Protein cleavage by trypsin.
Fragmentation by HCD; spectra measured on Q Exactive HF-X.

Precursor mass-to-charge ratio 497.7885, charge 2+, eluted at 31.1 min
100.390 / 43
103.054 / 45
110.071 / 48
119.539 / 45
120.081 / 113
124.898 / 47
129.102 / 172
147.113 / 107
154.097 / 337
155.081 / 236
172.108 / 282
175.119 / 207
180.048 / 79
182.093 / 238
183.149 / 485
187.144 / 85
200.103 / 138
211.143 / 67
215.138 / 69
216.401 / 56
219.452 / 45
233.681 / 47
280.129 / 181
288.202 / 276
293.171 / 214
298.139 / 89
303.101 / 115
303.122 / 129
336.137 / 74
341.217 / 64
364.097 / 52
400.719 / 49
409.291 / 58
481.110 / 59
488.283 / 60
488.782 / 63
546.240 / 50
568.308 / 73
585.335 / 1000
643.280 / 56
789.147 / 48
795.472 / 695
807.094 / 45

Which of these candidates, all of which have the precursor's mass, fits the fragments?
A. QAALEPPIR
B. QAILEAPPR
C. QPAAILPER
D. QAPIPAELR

D: QAPIPAELR.

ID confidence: 0.99
Peak annotations:
172.108: a2
175.119: y1
182.093: b2-H2O
183.149: PI-CO internal
200.103: b2
211.143: PI internal
280.129: b3-NH3
288.202: y2
293.171: y5 2+
298.139: PAE internal
488.283: y4
488.782: p-H2O 2+
568.308: y5-NH3
585.335: y5
795.472: y7